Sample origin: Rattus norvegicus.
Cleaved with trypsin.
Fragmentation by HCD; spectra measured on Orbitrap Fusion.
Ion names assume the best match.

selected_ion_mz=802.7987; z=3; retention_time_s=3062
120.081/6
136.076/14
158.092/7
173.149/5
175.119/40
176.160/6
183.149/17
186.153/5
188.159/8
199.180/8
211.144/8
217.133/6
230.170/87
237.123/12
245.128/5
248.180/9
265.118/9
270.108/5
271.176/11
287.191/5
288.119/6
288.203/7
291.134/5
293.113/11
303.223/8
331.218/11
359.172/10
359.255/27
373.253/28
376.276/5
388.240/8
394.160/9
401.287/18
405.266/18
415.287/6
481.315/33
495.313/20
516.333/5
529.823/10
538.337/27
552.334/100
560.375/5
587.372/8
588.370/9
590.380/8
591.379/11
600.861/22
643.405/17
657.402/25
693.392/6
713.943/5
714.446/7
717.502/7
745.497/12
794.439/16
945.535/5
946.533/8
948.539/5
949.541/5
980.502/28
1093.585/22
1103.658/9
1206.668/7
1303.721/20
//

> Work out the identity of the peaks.
175.119 → y1
288.203 → y2
401.287 → y3
693.392 → y5
794.439 → y6
980.502 → y8
1093.585 → y9
1206.668 → y10
1303.721 → y11
331.218 → b1
388.240 → b2
745.497 → b3
373.253 → b3²⁺
495.313 → b5²⁺
1103.658 → b6
552.334 → b6²⁺
600.861 → b7²⁺
657.402 → b8²⁺
713.943 → b9²⁺
158.092 → y1-NH3
271.176 → y2-NH3
303.223 → a1
717.502 → a3
183.149 → int. PL-CO
211.144 → int. PL
217.133 → int. PF-CO
237.123 → int. TY-CO
245.128 → int. PF
265.118 → int. TY
270.108 → int. GET-H2O
288.119 → int. GET
293.113 → int. YE
359.172 → int. PFN
394.160 → int. ETY
415.287 → int. GK(tmt)
120.081 → imm F
136.076 → imm Y
230.170 → intact tag
714.446 → b9²⁺ isotope

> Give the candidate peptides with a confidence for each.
{"(tmt)-TGK(tmt)PFNPLLGETYELIR": 0.99}

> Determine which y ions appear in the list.
y1, y2, y3, y5, y6, y8, y9, y10 and y11.

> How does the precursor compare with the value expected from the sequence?
The expected m/z is 802.7981, making the error +0.8 ppm.

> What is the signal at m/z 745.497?
m/z 745.497: b3, the first 3 residues (TGK), charge 1+.

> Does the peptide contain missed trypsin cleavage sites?
No.